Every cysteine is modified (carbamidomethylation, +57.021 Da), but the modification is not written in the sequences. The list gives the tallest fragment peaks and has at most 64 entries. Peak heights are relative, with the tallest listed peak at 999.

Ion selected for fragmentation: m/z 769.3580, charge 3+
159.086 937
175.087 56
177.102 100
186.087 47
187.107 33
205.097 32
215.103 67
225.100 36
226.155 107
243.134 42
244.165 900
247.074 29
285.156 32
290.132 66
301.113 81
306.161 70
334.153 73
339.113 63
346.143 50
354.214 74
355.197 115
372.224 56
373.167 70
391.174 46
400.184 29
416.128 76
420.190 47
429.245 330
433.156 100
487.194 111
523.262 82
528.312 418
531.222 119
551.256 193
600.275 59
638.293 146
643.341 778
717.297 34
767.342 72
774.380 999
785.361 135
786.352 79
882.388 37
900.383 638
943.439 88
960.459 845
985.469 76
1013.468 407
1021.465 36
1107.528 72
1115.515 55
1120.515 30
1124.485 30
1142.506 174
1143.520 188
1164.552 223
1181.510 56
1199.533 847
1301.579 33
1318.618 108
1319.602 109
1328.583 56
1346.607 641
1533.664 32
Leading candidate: DGQLHSFDLEGFWMDVGQPK (confident, 99%)
PTMs: none
Precursor mass error: +2.1 ppm
Backbone bonds with an ion: 15 of 19
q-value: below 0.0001
Neutral mass: 2305.052 Da
Annotated peaks:
int GF-CO: 177.102
int GQ: 186.087
int DV-CO: 187.107
int GF: 205.097
int DV: 215.103
int HS: 225.100
y2-H2O: 226.155
int LE: 243.134
y2: 244.165
int MD: 247.074
int VGQ: 285.156
b3: 301.113
int FW-CO: 306.161
int FW: 334.153
int MDV: 346.143
y3-H2O: 354.214
y3-NH3: 355.197
y3: 372.224
int GFW: 391.174
int DVGQ: 400.184
y4: 429.245
int WMD: 433.156
int HSFD: 487.194
a5: 523.262
y5: 528.312
b5: 551.256
b11++: 600.275
b6: 638.293
y6: 643.341
b7-H2O: 767.342
y7: 774.380
b7: 785.361
b8: 900.383
y8-NH3: 943.439
y8: 960.459
a9: 985.469
b9: 1013.468
y9: 1107.528
b10: 1142.506
y10: 1164.552
b11: 1199.533
b12-H2O: 1328.583
b12: 1346.607

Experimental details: Material from Sordaria macrospora was analysed. Recorded for this sample: strain: R19027 (wild type); genotype: wild type; genome: PRJNA391581; material: mycelium; time: 7 days; medium: BMM liquid medium; method: trypsin digestion, pH 8. The digestion used trypsin.